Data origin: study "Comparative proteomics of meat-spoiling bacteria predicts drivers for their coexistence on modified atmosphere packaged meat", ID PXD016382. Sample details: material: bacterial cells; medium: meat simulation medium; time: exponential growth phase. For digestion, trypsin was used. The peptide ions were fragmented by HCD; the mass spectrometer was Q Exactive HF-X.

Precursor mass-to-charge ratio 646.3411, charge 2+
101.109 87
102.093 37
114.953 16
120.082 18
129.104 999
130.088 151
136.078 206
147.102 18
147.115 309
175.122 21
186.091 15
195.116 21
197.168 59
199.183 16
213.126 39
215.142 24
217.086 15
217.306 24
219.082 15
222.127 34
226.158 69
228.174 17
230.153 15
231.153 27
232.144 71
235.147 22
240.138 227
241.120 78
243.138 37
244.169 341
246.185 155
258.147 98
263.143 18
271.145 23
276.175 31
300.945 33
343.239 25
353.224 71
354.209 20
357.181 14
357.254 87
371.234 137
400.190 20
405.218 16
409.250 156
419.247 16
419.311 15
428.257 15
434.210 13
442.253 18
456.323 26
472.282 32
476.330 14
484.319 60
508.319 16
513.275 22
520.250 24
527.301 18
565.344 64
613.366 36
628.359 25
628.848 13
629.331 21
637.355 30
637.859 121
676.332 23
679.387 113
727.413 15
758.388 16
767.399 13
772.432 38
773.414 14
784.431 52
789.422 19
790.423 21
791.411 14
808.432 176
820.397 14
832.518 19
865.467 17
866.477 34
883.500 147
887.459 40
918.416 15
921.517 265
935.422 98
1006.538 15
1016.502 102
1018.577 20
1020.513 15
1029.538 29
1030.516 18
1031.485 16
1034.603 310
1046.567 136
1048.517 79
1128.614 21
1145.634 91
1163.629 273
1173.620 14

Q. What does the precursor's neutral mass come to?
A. 1290.668 Da, calculated as (m/z − 1.00728) × 2.

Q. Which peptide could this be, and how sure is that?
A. KFEDNSVDLPK (prob. 99%)

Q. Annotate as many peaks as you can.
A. 129.104: y1-H2O; 244.169: y2; 147.115: y1; 130.088: y1-NH3; 1016.502: y9; 935.422: b8; 101.109: a1; 357.254: y3; 1048.517: b9; 226.158: y2-H2O; 887.459: y8; 772.432: y7; 472.282: y4; 276.175: b2; 520.250: b4; 120.082: Imm-F; 405.218: b3; 1031.485: b9-NH3; 1020.513: a9; 820.397: b7
Further peaks fit a co-eluting peptide: KEILENGVYVK, charge 2, m/z 646.38; its peaks: 246.185: y2; 258.147: b2; 371.234: b3; 409.250: y3; 484.319: b4; 508.319: y4; 565.344: y5; 613.366: b5; 679.387: y6; 727.413: b6; 784.431: b7; 808.432: y7; 883.500: b8; 921.517: y8; 1034.603: y9; 1046.567: b9; 1145.634: b10